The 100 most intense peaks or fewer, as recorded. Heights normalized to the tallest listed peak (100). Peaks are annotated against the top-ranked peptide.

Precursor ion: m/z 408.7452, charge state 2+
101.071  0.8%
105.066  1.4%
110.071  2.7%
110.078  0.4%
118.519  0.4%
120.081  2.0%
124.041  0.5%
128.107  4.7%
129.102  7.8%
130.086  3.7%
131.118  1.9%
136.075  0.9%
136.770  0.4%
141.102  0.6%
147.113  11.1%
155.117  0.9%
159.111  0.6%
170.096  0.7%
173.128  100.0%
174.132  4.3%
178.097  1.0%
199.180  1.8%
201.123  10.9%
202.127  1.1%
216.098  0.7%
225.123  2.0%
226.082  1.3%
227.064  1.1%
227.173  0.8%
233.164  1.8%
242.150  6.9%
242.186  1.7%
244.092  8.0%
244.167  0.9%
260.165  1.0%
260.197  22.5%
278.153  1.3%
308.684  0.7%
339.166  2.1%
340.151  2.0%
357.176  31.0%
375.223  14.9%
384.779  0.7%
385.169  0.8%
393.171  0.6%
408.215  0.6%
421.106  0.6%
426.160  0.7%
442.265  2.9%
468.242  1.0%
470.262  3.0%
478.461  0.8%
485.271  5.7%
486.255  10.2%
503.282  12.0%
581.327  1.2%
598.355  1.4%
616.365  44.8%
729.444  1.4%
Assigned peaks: 101.071 -> Imm-Q, 129.102 -> y1-H2O, 130.086 -> y1-NH3, 147.113 -> y1, 173.128 -> a2, 174.132 -> a2 iso1, 199.180 -> int(LL-CO), 201.123 -> b2, 202.127 -> b2 iso1, 216.098 -> int(QD-CO), 227.173 -> int(LL), 242.150 -> int(LQ), 242.186 -> y2-H2O, 244.092 -> int(QD), 260.197 -> y2, 308.684 -> y5²⁺, 357.176 -> int(LQD), 375.223 -> y3, 442.265 -> b4, 470.262 -> int(LLQD), 485.271 -> y4-H2O, 486.255 -> y4-NH3, 503.282 -> y4, 598.355 -> y5-H2O, 616.365 -> y5, 729.444 -> y6
Candidates:
- SLLQDLK (85%)
- SIIQDLK (10%)
The sequence fits with Ile and with Leu.
PTMs: none
Formula: C36H65N9O12
Calculated mass: 815.4753 Da
Precursor error: +0.7 ppm
Matched intensity: 89%
Backbone bonds with an ion: 6 of 6
Observed mass: 815.476 Da
Stretches of unproven order: none

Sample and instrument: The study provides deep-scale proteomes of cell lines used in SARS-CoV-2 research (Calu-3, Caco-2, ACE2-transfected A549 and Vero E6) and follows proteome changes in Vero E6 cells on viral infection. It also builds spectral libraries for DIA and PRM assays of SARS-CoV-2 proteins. Proteins were cut into peptides with trypsin. MS instrument: Orbitrap Fusion Lumos.